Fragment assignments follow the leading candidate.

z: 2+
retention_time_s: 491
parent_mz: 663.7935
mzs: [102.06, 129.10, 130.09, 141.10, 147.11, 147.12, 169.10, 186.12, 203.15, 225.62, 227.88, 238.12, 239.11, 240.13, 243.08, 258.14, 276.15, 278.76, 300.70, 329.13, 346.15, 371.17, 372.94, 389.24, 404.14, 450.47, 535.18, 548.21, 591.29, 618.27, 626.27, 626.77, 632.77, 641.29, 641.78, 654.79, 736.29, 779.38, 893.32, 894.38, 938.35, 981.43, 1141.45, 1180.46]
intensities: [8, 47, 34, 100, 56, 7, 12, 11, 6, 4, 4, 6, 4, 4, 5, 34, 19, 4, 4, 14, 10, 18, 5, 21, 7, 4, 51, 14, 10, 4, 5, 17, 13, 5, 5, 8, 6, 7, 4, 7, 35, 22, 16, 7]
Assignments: y1 147.11, y2 276.15, y3 389.24, y5 591.29, y7 779.38, y9 981.43, y10 1141.45, b2 346.15, b4 548.21, b6 736.29, b8 938.35, b10 1180.46, y1-H2O 129.10, y1-NH3 130.09, y2-H2O 258.14, b2-NH3 329.13, precursor-H2O 2+ 654.79, E immonium 102.06
Matches: {"K[+57.0215]C[+57.0215]SDSTSDLEK": "favoured, 65%", "[+57.0215]-KC[+57.0215]SDSTSDLEK": "outside chance, 25%"}

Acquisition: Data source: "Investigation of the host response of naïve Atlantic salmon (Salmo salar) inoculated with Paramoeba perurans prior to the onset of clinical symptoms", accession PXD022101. The sample material stems from Salmo salar. Sample details: material: blood serum. Digestion enzyme: trypsin. Peptides were fragmented with HCD and the spectra were recorded on Q Exactive.